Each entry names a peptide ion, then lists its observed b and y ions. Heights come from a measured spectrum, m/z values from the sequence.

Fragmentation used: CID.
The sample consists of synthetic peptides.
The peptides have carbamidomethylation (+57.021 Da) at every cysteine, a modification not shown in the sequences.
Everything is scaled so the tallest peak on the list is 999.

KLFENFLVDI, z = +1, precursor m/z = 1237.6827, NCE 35
346.197[1] <y3>, 389.255[22] <b3>, 459.281[45] <y4>, 518.297[36] <b4>, 606.350[29] <y5>
632.340[32] <b5>, 720.393[4] <y6>, 779.409[120] <b6>, 849.435[6] <y7>, 892.493[334] <b7>
991.561[999] <b8>, 996.504[10] <y8>, 1106.588[769] <b9>, 1109.588[13] <y9>

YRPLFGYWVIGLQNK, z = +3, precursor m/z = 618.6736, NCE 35
209.116[4] <b3^2>, 261.156[42] <y2>, 280.164[2] <y5^2>, 320.172[12] <b2>, 336.706[60] <y6^2>
339.192[5] <b5^2>, 386.240[49] <y7^2>, 389.214[65] <y3>, 417.224[2] <b3>, 449.235[62] <b7^2>
479.279[61] <y8^2>, 502.298[149] <y4>, 530.309[10] <b4>, 542.274[352] <b8^2>, 559.320[655] <y5>
589.322[6] <y10^2>, 591.808[999] <b9^2>, 648.350[996] <b10^2>, 662.856[19] <y11^2>, 672.404[346] <y6>
676.861[309] <b11^2>, 677.377[309] <b5>, 719.398[17] <y12^2>, 733.403[220] <b12^2>, 734.398[75] <b6>
767.924[7] <y13^2>, 771.472[92] <y7>, 797.432[284] <b13^2>, 854.454[95] <b14^2>, 897.462[53] <b7>
957.552[33] <y8>, 1083.541[48] <b8>, 1120.615[1] <y9>, 1177.636[1] <y10>, 1182.609[54] <b9>
1295.693[2] <b10>

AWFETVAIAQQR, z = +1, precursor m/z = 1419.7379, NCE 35
405.192[8] <b3>, 431.236[41] <y3>, 502.273[84] <y4>, 534.235[37] <b4>, 615.357[72] <y5>
635.282[63] <b5>, 686.394[110] <y6>, 734.351[72] <b6>, 785.463[115] <y7>, 805.388[169] <b7>
886.510[999] <y8>, 918.472[110] <b8>, 989.509[93] <b9>, 1015.553[114] <y9>, 1117.568[20] <b10>
1162.621[169] <y10>, 1245.626[36] <b11>, 1348.701[92] <y11>

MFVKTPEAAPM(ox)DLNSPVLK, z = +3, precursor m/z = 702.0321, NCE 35
260.197[14] <y2>, 272.179[10] <y5^2>, 279.116[28] <b2>, 304.167[14] <b5^2>, 329.200[4] <y6^2>
359.265[6] <y3>, 378.185[18] <b3>, 417.215[119] <b7^2>, 443.256[16] <y8^2>, 456.318[56] <y4>
488.252[39] <b9^2>, 506.280[16] <b4>, 536.778[49] <b10^2>, 543.350[58] <y5>, 565.300[999] <y10^2>
600.818[115] <y11^2>, 607.327[30] <b5>, 610.296[72] <b11^2>, 636.337[73] <y12^2>, 657.393[141] <y6>
667.810[71] <b12^2>, 704.380[1] <b6>, 749.385[48] <y14^2>, 770.477[48] <y7>, 781.373[65] <b14^2>
799.908[41] <y15^2>, 833.423[55] <b7>, 873.415[31] <b16^2>, 885.504[74] <y8>, 904.460[84] <b8>
913.490[123] <y17^2>, 922.950[65] <b17^2>, 975.497[530] <b9>, 979.492[227] <b18^2>, 987.024[61] <y18^2>
1032.539[19] <y9>, 1072.550[16] <b10>, 1129.592[86] <y10>, 1200.629[7] <y11>, 1219.585[6] <b11>
1271.666[3] <y12>, 1334.612[2] <b12>

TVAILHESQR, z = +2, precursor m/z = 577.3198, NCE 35
175.119[15] <y1>, 201.123[138] <b2>, 272.160[290] <b3>, 303.178[20] <y2>, 318.197[4] <b6^2>
328.659[125] <y5^2>, 385.201[299] <y6^2>, 385.245[299] <b4>, 390.210[158] <y3>, 426.235[6] <b8^2>
441.743[174] <y7^2>, 477.262[999] <y8^2>, 490.264[5] <b9^2>, 498.329[60] <b5>, 519.252[331] <y4>
526.796[73] <y9^2>, 635.388[104] <b6>, 656.311[952] <y5>, 764.430[91] <b7>, 769.395[774] <y6>
851.462[24] <b8>, 882.479[157] <y7>, 953.516[325] <y8>, 979.521[30] <b9>, 1052.585[2] <y9>

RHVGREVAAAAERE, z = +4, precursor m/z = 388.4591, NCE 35
147.587[2] <b2^2>, 148.060[14] <y1>, 197.121[4] <b3^2>, 202.791[24] <b5^3>, 217.106[6] <y3^2>
225.632[3] <b4^2>, 245.805[6] <b6^3>, 252.624[209] <y4^2>, 278.828[39] <b7^3>, 288.143[191] <y5^2>
294.167[13] <b2>, 302.507[172] <b8^3>, 304.162[41] <y2>, 323.661[50] <y6^2>, 326.186[366] <b9^3>
349.865[350] <b10^3>, 359.180[4] <y7^2>, 368.204[15] <b6^2>, 373.544[81] <b11^3>, 416.558[11] <b12^3>
417.738[43] <b7^2>, 419.890[14] <y12^3>, 433.204[341] <y3>, 450.257[8] <b4>, 453.257[376] <b8^2>
465.576[4] <y13^3>, 468.592[36] <b13^3>, 473.235[2] <y9^2>, 488.775[999] <b9^2>, 504.241[493] <y4>
524.294[550] <b10^2>, 551.286[3] <y10^2>, 559.812[50] <b11^2>, 575.278[142] <y5>, 579.797[13] <y11^2>
606.358[1] <b5>, 629.331[11] <y12^2>, 646.315[25] <y6>, 702.384[1] <b13^2>, 717.353[1] <y7>
735.401[1] <b6>

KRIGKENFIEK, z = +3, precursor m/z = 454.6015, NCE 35
143.105[2] <b2^2>, 147.113[171] <y1>, 195.123[20] <y3^2>, 228.158[5] <b4^2>, 268.658[122] <y4^2>
276.155[133] <y2>, 285.203[42] <b2>, 292.206[164] <b5^2>, 325.679[20] <y5^2>, 356.727[117] <b6^2>
389.239[145] <y3>, 390.200[47] <y6^2>, 398.287[27] <b3>, 413.748[62] <b7^2>, 455.309[28] <b4>
482.759[25] <y8^2>, 487.283[210] <b8^2>, 536.308[260] <y4>, 539.301[82] <y9^2>, 543.825[725] <b9^2>
583.404[148] <b5>, 608.346[999] <b10^2>, 617.351[461] <y10^2>, 650.351[208] <y5>, 712.446[39] <b6>
779.393[130] <y6>, 826.489[20] <b7>, 907.488[2] <y7>, 964.510[3] <y8>, 973.558[16] <b8>
1077.594[1] <y9>, 1086.642[8] <b9>

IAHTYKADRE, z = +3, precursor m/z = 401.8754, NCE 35
148.060[5] <y1>, 185.128[120] <b2>, 210.098[4] <y3^2>, 212.121[1] <b4^2>, 245.616[60] <y4^2>
293.653[5] <b5^2>, 304.162[67] <y2>, 309.664[51] <y5^2>, 322.187[53] <b3>, 357.700[136] <b6^2>
391.196[53] <y6^2>, 393.219[38] <b7^2>, 419.188[78] <y3>, 423.235[14] <b4>, 441.719[280] <y7^2>
450.732[8] <b8^2>, 490.226[218] <y4>, 510.249[869] <y8^2>, 528.783[22] <b9^2>, 545.767[999] <y9^2>
586.298[36] <b5>, 618.321[32] <y5>, 714.393[13] <b6>, 781.384[32] <y6>, 882.432[33] <y7>

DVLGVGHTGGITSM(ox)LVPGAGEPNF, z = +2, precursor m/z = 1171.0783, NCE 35
328.187[1] <b3>, 377.182[53] <y3>, 385.208[1] <b4>, 484.277[2] <b5>, 506.225[3] <y4>
541.298[1] <b6>, 563.246[9] <y5>, 597.809[1] <b13^2>, 634.283[6] <y6>, 678.357[3] <b7>
691.305[6] <y7>, 727.869[1] <b15^2>, 777.403[1] <b16^2>, 779.405[4] <b8>, 788.357[999] <y8>
825.930[1] <b17^2>, 836.426[2] <b9>, 887.426[48] <y9>, 889.959[5] <b19^2>, 893.448[4] <b10>
900.933[1] <y18^2>, 918.470[1] <b20^2>, 929.444[5] <y19^2>, 978.978[4] <y20^2>, 982.991[9] <b21^2>
1000.510[9] <y10>, 1006.532[39] <b11>, 1007.489[18] <y21^2>, 1031.517[2] <b22^2>, 1064.031[5] <y22^2>
1088.539[18] <b23^2>, 1107.579[17] <b12>, 1113.565[5] <y23^2>, 1147.545[6] <y11>, 1194.611[6] <b13>
1234.577[13] <y12>, 1335.625[17] <y13>, 1341.647[14] <b14>, 1448.709[2] <y14>, 1454.731[56] <b15>
1505.730[3] <y15>, 1553.799[990] <b16>, 1562.752[3] <y16>, 1650.852[7] <b17>, 1663.800[3] <y17>
1707.873[7] <b18>, 1778.911[46] <b19>, 1800.859[1] <y18>, 1835.932[7] <b20>, 1857.880[6] <y19>
1956.948[1] <y20>, 1964.975[94] <b21>

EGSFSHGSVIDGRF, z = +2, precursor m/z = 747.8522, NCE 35
274.103[25] <b3>, 322.187[178] <y2>, 351.646[10] <b7^2>, 379.209[999] <y3>, 395.162[8] <b8^2>
397.214[19] <y7^2>, 421.172[48] <b4>, 494.236[426] <y4>, 494.254[426] <y9^2>, 501.238[12] <b10^2>
508.204[40] <b5>, 537.770[156] <y10^2>, 587.262[54] <b12^2>, 607.320[329] <y5>, 611.304[182] <y11^2>
645.263[280] <b6>, 654.820[276] <y12^2>, 665.313[831] <b13^2>, 683.331[525] <y13^2>, 702.284[208] <b7>
706.388[378] <y6>, 789.316[142] <b8>, 793.420[280] <y7>, 850.442[985] <y8>, 888.385[215] <b9>
987.501[423] <y9>, 1001.469[101] <b10>, 1074.533[194] <y10>, 1116.496[657] <b11>, 1173.517[20] <b12>
1221.601[27] <y11>, 1308.633[12] <y12>, 1329.618[17] <b13>

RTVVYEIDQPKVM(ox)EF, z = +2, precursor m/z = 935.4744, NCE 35
357.224[6] <b3>, 431.245[6] <b7^2>, 442.164[24] <y3>, 456.293[60] <b4>, 505.237[3] <y8^2>
541.233[19] <y4>, 552.788[2] <b9^2>, 561.779[2] <y9^2>, 601.314[98] <b10^2>, 619.356[69] <b5>
626.300[2] <y10^2>, 665.362[34] <b11^2>, 669.328[44] <y5>, 707.832[6] <y11^2>, 714.896[421] <b12^2>
748.399[211] <b6>, 757.366[33] <y12^2>, 766.380[328] <y6>, 788.414[129] <b13^2>, 806.900[13] <y13^2>
852.935[182] <b14^2>, 857.424[9] <y14^2>, 861.483[201] <b7>, 894.439[292] <y7>, 976.510[999] <b8>
1009.466[44] <y8>, 1104.568[806] <b9>, 1122.550[43] <y9>, 1201.621[16] <b10>, 1251.593[18] <y10>
1329.716[136] <b11>, 1414.656[29] <y11>, 1428.785[85] <b12>, 1513.724[7] <y12>, 1713.840[1] <y14>

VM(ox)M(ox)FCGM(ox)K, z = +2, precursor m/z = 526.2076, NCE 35
247.111[221] <b2>, 256.104[5] <y4^2>, 294.148[25] <y2>, 351.170[150] <y3>, 394.146[118] <b3>
403.156[57] <y6^2>, 476.673[628] <y7^2>, 511.200[166] <y4>, 541.215[45] <b4>, 658.269[260] <y5>
701.246[98] <b5>, 758.267[25] <b6>, 805.304[999] <y6>, 905.302[118] <b7>, 952.340[33] <y7>

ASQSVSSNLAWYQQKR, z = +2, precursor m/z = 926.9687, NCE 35
287.135[8] <b3>, 303.214[31] <y2>, 374.167[27] <b4>, 431.272[78] <y3>, 473.235[38] <b5>
559.331[209] <y4>, 560.267[33] <b6>, 603.823[9] <y9^2>, 647.299[30] <b7>, 647.339[30] <y10^2>
690.855[131] <y11^2>, 722.394[651] <y5>, 740.389[73] <y12^2>, 761.342[35] <b8>, 783.905[195] <y13^2>
847.934[122] <y14^2>, 874.427[154] <b9>, 891.450[166] <y15^2>, 908.474[999] <y6>, 945.464[53] <b10>
979.511[774] <y7>, 1092.595[265] <y8>, 1131.543[76] <b11>, 1206.638[248] <y9>, 1293.670[315] <y10>
1294.606[105] <b12>, 1380.702[843] <y11>, 1422.665[21] <b13>, 1479.770[97] <y12>, 1550.723[19] <b14>
1566.802[76] <y13>, 1678.818[48] <b15>, 1694.861[3] <y14>